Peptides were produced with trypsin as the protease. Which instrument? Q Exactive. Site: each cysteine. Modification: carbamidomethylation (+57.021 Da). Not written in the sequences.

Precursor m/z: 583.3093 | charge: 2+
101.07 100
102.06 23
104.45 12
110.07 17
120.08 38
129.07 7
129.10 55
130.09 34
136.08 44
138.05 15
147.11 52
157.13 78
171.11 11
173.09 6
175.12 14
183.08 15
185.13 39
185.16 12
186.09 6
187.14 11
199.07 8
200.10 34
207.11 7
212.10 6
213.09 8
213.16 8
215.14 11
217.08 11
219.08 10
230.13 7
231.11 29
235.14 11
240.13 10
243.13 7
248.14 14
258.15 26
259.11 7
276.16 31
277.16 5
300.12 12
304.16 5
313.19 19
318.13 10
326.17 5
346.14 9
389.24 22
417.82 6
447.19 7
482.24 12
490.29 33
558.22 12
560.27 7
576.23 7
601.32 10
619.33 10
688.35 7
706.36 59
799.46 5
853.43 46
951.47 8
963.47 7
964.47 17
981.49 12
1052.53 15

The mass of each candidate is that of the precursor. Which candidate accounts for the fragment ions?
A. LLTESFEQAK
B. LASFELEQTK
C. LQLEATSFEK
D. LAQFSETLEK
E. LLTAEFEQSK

Answer: D

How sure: 99%
Peak annotations: 101.07: Q immonium, 102.06: E immonium, 120.08: F immonium, 129.10: y1-H2O, 130.09: y1-NH3, 147.11: y1, 157.13: a2, 185.13: b2, 187.14: int. TL-CO, 199.07: int. SE-H2O, 200.10: int. AQ, 215.14: int. TL, 217.08: int. SE, 243.13: int. LE, 258.15: y2-H2O, 276.16: y2, 300.12: int. SET-H2O, 313.19: b3, 318.13: int. SET, 389.24: y3, 482.24: y8-H2O++, 490.29: y4, 601.32: y5-H2O, 619.33: y5, 688.35: y6-H2O, 706.36: y6, 853.43: y7, 963.47: y8-H2O, 964.47: y8-NH3, 981.49: y8, 1052.53: y9